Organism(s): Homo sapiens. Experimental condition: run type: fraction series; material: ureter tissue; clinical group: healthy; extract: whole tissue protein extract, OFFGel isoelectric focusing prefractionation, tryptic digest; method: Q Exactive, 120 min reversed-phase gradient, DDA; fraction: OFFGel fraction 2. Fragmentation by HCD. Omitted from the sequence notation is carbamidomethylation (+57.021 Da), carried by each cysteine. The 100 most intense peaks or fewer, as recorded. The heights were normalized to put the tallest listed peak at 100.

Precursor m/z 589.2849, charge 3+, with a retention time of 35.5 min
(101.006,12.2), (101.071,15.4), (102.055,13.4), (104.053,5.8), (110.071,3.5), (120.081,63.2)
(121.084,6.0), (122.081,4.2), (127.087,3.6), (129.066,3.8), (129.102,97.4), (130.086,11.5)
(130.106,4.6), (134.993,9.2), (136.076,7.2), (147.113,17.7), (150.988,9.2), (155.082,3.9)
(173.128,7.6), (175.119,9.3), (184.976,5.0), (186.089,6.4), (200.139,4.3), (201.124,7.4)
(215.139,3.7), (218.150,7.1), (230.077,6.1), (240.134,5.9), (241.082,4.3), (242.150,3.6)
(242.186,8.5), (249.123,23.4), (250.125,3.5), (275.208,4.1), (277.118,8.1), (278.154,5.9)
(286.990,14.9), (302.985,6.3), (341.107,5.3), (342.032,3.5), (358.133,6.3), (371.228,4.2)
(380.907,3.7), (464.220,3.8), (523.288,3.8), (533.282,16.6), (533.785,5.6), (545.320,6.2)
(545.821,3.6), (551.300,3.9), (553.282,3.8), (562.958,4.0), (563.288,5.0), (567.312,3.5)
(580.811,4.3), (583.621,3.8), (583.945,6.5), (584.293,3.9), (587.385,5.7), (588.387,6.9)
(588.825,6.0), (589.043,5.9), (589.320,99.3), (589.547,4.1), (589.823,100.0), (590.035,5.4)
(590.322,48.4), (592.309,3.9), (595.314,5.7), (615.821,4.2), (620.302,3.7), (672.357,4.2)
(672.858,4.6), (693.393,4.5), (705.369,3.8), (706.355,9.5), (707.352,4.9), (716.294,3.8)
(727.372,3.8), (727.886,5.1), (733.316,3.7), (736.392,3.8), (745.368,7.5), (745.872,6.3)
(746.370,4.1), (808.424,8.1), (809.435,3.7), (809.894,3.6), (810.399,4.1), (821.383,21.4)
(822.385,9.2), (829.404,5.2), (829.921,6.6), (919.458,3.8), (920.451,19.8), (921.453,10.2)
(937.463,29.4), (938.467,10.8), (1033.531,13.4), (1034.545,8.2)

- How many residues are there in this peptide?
  Residues: 16.

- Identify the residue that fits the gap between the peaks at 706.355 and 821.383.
  Spacing 115.028 -> asparagine (N) with deamidation, residue mass 115.027.

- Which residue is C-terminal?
  K, that is, lysine.

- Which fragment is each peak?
  y1 +K at 147.113 | y2 +M at 278.154 | y4 +GE at 464.220 | y5 +K at 592.309 | y6 +N at 706.355 | y7 +N[Deamidated] at 821.383 | y8 +V at 920.451 | y9 +I at 1033.531 | y11^2 +GV at 595.314 | y14^2 +DNA at 745.368 | y15^2 +E at 809.894 | b2 +FE at 277.118 | b7 at 733.316 | y1-18 at 129.102 | y1-17 at 130.086 | b7-17 at 716.294 | a2 at 249.123 | DNAG internal at 358.133 | Imm-E at 102.055 | Imm-M at 104.053 | Imm-F at 120.081 | Imm-F M+1 at 121.084 | y1-18 M+1 at 130.106 | a2 M+1 at 250.125 | y6 M+1 at 707.352 | y14^2 M+1 at 745.872 | y14^2 M+2 at 746.370 | y15^2 M+1 at 810.399 | y7 M+1 at 822.385 | y8 M+1 at 921.453

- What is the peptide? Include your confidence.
  1. FEDNAGVIVN[Deamidated]NKGEMK: fairly confident